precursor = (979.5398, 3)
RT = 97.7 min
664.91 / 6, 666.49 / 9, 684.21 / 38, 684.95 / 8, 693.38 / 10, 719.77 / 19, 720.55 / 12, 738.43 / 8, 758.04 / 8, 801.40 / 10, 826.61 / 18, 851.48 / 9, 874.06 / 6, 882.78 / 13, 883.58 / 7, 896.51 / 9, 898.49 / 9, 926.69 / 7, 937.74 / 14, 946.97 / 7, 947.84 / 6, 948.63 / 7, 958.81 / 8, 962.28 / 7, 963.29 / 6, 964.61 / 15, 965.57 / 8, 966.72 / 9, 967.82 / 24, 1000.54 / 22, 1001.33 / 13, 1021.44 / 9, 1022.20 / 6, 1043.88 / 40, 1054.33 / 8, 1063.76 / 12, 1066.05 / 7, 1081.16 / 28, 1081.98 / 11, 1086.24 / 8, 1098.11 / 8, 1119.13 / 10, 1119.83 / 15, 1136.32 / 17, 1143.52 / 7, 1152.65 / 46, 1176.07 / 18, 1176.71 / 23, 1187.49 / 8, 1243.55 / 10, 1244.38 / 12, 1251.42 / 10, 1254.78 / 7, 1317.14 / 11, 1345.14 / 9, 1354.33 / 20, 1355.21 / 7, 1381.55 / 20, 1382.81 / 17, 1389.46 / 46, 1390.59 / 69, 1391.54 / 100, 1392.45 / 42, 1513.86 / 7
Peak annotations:
- y6^2, 664.91
- y3, 666.49
- y7^2, 693.38
- b4, 738.43
- y10^2, 801.40
- b5, 851.48
- y5, 896.51
- y13^2, 937.74
- b6, 964.61
- b6 13C, 965.57
- b15^2, 1021.44
- y15^2, 1043.88
- b7, 1063.76
- b17^2, 1136.32
- y17^2, 1143.52
- b19^2, 1243.55
- y19^2, 1251.42
- y9, 1513.86
Ranking:
1) [TMTpro]-MSQSIIVSGESGAGK[TMTpro]TENTK[TMTpro], probability 99%
Calculated monoisotopic mass: 2935.6106 Da
Error: -4.4 ppm
Protein's organism: Homo sapiens
Neutral mass: 2935.598 Da
Residues the ladder does not order: S2-Q3, S8-E10, G12-A13, T16-E17, N18-T19

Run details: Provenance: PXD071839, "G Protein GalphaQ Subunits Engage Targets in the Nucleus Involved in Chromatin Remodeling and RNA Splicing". The sample comes from Homo sapiens. The sample: strain: HEK293A; material: cells; extract: streptavidin pulldown of biotinylated proteins; multiplexed conditions: Galphaq(Q209L)-TurboID, Galphaq(wild type)-TurboID, TurboID-CaaX control. For digestion, trypsin was used. MS instrument: Orbitrap Fusion | fragmentation: CID. Low-resolution MS/MS; allow 0.5 m/z on fragment masses.